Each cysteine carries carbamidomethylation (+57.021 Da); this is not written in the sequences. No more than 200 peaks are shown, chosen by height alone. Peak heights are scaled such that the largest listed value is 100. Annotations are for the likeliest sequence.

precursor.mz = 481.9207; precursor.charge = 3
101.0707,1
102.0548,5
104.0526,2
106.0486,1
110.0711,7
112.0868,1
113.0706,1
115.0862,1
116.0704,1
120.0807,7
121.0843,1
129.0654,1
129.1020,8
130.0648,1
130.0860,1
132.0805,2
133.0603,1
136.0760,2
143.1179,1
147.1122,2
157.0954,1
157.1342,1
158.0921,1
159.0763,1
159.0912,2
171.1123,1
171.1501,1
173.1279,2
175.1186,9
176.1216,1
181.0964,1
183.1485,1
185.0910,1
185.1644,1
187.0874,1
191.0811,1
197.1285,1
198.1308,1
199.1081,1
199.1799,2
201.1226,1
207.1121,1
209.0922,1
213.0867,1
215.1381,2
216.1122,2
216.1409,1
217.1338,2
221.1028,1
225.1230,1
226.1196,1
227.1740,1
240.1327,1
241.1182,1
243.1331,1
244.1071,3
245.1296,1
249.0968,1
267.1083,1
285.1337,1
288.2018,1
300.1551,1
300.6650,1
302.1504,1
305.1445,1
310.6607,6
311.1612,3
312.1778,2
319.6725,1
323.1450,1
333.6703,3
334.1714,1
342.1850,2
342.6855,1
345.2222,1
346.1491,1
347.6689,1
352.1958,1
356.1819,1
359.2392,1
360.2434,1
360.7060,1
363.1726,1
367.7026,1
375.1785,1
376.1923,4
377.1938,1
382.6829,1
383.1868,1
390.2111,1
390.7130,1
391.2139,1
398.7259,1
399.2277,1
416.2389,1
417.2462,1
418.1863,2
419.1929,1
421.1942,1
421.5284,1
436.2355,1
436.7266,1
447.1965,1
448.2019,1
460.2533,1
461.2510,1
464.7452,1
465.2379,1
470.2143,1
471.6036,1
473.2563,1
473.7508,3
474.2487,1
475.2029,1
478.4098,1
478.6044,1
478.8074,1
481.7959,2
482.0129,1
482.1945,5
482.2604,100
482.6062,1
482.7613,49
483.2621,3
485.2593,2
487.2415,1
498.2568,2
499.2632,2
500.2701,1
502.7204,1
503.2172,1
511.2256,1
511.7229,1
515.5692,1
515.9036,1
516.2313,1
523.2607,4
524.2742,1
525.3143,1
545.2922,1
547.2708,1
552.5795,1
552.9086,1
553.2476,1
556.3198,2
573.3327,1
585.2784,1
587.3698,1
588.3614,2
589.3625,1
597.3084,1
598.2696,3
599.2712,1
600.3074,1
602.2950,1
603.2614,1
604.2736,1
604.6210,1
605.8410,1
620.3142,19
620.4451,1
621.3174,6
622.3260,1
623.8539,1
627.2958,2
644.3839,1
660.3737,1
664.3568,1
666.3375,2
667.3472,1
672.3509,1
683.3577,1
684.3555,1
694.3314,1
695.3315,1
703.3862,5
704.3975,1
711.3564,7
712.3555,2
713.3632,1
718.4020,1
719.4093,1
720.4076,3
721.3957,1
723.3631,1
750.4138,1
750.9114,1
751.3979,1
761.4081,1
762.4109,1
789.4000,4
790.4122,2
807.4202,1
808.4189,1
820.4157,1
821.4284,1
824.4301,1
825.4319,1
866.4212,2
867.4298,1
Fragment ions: 175.12: y1 +R; 376.19: y4 +GSG; 523.26: y5 +F; 620.31: y6 +P; 310.66: y6^2; 323.15: b3 +GQH; 470.21: b4 +F; 598.27: b5 +Q; 711.36: b6 +L; 356.18: b6^2; 461.25: b8^2 +LP; 694.33: b6-NH3; 347.67: b6-NH3^2; 807.42: b7-NH3; 158.09: a2; 683.36: a6; 302.15: internal-PFG; 101.07: immonium Q; 110.07: immonium H; 112.09: immonium R-NH3; 120.08: immonium F; 121.08: immonium F iso1; 176.12: y1 iso1; 311.16: y6^2 iso1; 377.19: y4 iso1; 599.27: b5 iso1; 621.32: y6 iso1; 622.33: y6 iso2; 684.36: a6 iso1; 712.36: b6 iso1; 713.36: b6 iso2; 808.42: b7-NH3 iso1
Best candidate: GQHFQLLPFGSGR (prob. 99%)
Mods: none
Molecular formula: C66H98N20O17
Monoisotopic mass: 1442.7419 Da
Precursor mass error: -1.1 ppm
Cleavages seen: 8 of 12
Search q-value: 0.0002
Measured neutral mass: 1442.740 Da

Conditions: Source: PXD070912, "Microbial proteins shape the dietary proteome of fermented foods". Experimental condition: material: tempeh; extract: SDS lysate, S-Trap tryptic peptides. Enzyme: trypsin. Spectra from Orbitrap Exploris 480, fragmentation method HCD.